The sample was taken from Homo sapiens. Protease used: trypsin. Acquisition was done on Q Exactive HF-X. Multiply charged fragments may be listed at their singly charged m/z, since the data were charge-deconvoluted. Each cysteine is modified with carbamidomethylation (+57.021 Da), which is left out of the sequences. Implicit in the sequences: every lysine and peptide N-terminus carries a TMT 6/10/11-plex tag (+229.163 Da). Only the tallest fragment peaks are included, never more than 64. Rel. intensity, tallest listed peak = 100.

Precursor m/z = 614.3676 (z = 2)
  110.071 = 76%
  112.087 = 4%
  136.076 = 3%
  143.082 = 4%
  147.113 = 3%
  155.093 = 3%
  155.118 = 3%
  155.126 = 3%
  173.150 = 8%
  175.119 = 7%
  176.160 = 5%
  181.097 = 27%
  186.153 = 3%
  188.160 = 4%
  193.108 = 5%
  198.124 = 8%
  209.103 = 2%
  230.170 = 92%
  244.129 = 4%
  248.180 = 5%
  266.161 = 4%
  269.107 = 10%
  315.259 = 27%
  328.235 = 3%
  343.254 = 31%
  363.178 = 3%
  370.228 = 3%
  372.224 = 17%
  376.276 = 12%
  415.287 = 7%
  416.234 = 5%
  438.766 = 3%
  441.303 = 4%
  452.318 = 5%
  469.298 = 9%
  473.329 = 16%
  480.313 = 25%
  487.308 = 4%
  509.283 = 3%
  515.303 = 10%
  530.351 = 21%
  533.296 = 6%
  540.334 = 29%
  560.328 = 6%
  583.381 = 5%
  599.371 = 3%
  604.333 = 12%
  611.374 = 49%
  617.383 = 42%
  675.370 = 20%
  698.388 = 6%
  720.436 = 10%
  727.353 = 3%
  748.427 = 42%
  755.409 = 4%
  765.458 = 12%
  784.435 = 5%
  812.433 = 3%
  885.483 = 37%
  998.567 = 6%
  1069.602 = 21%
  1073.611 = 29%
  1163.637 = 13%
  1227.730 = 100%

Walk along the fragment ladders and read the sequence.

Precursor (2+) at m/z 614.3676: neutral mass 1226.721 Da.

With water plus a proton (19.018) as the starting point, the y ladder from the C-terminus reads:
y1 376.276: +357.258 = K(+229.16)
y2 473.329: +97.053 = P
y3 530.351: +57.022 = G
y4 617.383: +87.032 = S
y5 748.427: +131.044 = M
y6 885.483: +137.056 = H
Intact peptide (MH+) less the final y ion: 342.24 = L/I with the terminal +229.16

b ladder, read from the N-terminal end, beginning with a proton (1.007):
b1 343.254: +342.247 = L/I with the terminal +229.16
b2 480.313: +137.059 = H
b4 698.388: +218.075 = a gap (could be A + M(+15.99), or M + S, in either order)
b5 755.409: +57.021 = G
Step from the final b ion to the whole peptide (MH+ - H2O): 454.31 = a gap (could be K(+229.16) + P, in either order)

Answer: the peptide is IHMSGPK, with calculated mass 1226.721 Da. The masses do not tell L from I, so that choice is not read from the ladders.

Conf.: firm, 99%
Interpreted peaks: 376.28 -> y_1 | 473.33 -> y_2 | 530.35 -> y_3 | 617.38 -> y_4 | 748.43 -> y_5 | 885.48 -> y_6 | 343.25 -> b_1 | 480.31 -> b_2 | 698.39 -> b_4 | 755.41 -> b_5 | 599.37 -> y_4-H2O | 315.26 -> a_1 | 452.32 -> a_2 | 1227.73 -> precursor | 110.07 -> imm H | 230.17 -> intact tag